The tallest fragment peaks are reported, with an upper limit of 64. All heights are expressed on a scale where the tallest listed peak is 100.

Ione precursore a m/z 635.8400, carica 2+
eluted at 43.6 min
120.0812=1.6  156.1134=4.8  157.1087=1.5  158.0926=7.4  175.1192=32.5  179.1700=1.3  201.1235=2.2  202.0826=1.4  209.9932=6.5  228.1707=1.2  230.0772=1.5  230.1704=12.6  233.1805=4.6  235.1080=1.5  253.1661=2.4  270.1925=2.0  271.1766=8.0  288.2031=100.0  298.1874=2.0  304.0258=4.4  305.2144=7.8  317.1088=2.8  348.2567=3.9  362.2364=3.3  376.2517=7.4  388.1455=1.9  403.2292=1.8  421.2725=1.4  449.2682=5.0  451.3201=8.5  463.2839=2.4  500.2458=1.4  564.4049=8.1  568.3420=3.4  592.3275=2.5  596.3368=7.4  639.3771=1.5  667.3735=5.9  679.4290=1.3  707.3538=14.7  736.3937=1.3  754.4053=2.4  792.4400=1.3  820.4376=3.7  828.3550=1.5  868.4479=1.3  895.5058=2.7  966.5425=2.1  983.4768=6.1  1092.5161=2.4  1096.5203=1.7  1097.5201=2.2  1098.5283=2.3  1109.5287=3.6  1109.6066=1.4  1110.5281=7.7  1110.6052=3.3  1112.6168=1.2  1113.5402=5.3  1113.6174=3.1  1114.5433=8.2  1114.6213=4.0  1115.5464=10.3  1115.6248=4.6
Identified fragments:
175.1192,y1 +R
288.2031,y2 +I
403.2292,y3 +D
362.2364,b1 +(tmtpro)-G
449.2682,b2 +S
596.3368,b3 +F
667.3735,b4 +A
754.4053,b5 +S
868.4479,b6 +N
983.4768,b7 +D
157.1087,y1-18
158.0926,y1-17
270.1925,y2-18
271.1766,y2-17
500.2458,y4-17
736.3937,b5-18
421.2725,a2
568.3420,a3
639.3771,a4
202.0826,int(SN)
230.0772,int(ND)
235.1080,int(SF)
317.1088,int(SND)
388.1455,int(ASND)
120.0812,immonium F
305.2144,whole tag
Match: (tmtpro)-GSFASNDIR
Conf.: high, 99%
Lower-ranked matches: none in contention
Mods: a TMTpro tag on the N-terminus
Elemental formula: C48[13C]7H88N14[15N]2O18
Precursor error: +1.3 ppm
Source protein: Microsomal triglyceride transfer protein large subunit (Mttp, D4A1W8)
Protein positions: 417-425
Taxon: Rattus norvegicus
Precursor neutral mass: 1269.665 Da

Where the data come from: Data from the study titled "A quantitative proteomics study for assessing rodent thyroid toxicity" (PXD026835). The analysed material came from Rattus norvegicus. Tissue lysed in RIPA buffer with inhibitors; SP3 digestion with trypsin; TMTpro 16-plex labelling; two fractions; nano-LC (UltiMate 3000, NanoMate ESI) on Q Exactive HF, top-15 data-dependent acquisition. Sample conditions: strain: Wistar (RjHan:WI), male; material: liver; fraction: 1. The digestion used trypsin. Instrument: Q Exactive HF; fragmentation: HCD.